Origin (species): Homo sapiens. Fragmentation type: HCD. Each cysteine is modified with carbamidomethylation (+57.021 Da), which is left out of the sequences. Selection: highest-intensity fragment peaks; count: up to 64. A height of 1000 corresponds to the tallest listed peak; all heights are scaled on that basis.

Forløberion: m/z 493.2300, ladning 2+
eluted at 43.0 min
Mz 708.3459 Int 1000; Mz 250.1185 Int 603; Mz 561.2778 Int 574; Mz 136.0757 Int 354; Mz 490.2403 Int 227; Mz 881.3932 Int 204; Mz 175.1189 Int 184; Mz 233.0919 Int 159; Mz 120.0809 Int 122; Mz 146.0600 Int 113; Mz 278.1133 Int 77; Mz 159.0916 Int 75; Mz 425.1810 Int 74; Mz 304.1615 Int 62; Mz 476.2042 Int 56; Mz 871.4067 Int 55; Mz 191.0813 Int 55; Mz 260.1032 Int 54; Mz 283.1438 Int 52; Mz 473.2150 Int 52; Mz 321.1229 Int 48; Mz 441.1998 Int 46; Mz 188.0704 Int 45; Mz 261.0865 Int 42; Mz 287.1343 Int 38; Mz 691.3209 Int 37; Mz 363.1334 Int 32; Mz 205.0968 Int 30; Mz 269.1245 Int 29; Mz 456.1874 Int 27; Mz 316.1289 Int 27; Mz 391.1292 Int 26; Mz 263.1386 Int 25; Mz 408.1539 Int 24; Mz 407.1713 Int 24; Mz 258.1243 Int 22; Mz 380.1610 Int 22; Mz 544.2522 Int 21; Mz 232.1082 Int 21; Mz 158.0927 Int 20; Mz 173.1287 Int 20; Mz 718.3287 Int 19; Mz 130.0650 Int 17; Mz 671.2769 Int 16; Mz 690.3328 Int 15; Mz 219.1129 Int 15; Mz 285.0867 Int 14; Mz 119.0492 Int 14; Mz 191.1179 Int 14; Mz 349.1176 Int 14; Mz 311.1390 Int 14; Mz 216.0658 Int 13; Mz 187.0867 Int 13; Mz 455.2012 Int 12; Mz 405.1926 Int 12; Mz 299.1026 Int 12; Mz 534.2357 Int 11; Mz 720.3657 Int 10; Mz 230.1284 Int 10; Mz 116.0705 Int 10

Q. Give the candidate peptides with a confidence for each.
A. NYFAWER 99%

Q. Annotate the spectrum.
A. 120.0809 imm. F, 136.0757 imm. Y, 158.0927 y1-NH3, 159.0916 imm. W, 175.1189 y1, 191.1179 FA-CO internal, 219.1129 FA internal, 230.1284 AW-CO internal, 250.1185 a2, 258.1243 AW internal, 260.1032 b2-H2O, 261.0865 b2-NH3, 278.1133 b2, 283.1438 YF-CO internal, 287.1343 y2-NH3, 304.1615 y2, 311.1390 YF internal, 316.1289 WE internal, 405.1926 FAW internal, 407.1713 b3-H2O, 408.1539 b3-NH3, 425.1810 b3, 473.2150 y3-NH3, 490.2403 y3, 534.2357 FAWE internal, 544.2522 y4-NH3, 561.2778 y4, 690.3328 y5-H2O, 691.3209 y5-NH3, 708.3459 y5, 871.4067 y6

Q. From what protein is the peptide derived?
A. Regenerating islet-derived protein 3-alpha (REG3A, Q06141), residues 129 to 135.

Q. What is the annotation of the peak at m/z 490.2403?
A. Assignment for m/z 490.2403: y3, i.e. the last 3 residues (WER), charge 1+.